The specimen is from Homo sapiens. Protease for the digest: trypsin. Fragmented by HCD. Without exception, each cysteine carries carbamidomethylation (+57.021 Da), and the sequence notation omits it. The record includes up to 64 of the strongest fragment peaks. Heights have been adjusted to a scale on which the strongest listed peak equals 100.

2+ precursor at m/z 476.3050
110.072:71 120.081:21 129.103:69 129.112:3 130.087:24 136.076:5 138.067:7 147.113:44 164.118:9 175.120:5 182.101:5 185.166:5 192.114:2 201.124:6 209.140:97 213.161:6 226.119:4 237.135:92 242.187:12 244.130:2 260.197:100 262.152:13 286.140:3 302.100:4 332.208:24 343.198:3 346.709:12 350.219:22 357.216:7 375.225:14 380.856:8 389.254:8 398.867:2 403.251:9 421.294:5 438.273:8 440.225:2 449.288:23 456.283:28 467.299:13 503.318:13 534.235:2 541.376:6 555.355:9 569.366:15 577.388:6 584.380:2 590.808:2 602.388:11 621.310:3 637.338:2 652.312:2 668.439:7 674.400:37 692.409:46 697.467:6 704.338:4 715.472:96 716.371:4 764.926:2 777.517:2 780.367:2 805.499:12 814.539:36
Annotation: 110.072 is Imm-H; 129.103 is y1-18; 130.087 is y1-17; 147.113 is y1; 185.166 is internal-VL-28; 209.140 is a2; 213.161 is internal-VL; 237.135 is b2; 242.187 is y2-18; 244.130 is internal-KD; 260.197 is y2; 332.208 is b3-18; 343.198 is internal-VKD; 346.709 is b6(2+); 350.219 is b3; 357.216 is y3-18; 375.225 is y3; 403.251 is b7(2+); 421.294 is a4; 449.288 is b4; 456.283 is internal-LVKD; 467.299 is precursor-18(2+); 503.318 is y4; 577.388 is b5; 584.380 is y5-18; 602.388 is y5; 674.400 is b6-18; 692.409 is b6; 697.467 is y6-18; 715.472 is y6; 805.499 is b7; 814.539 is y7
Leading candidate: HVLVKDIK, confident, 99%
Calculated mass: 950.5913 Da
Precursor error: +4.4 ppm
Intensity explained: 84%
Protein match: AMSH-like protease (STAMBPL1, Q96FJ0)
Precursor neutral mass: 950.595 Da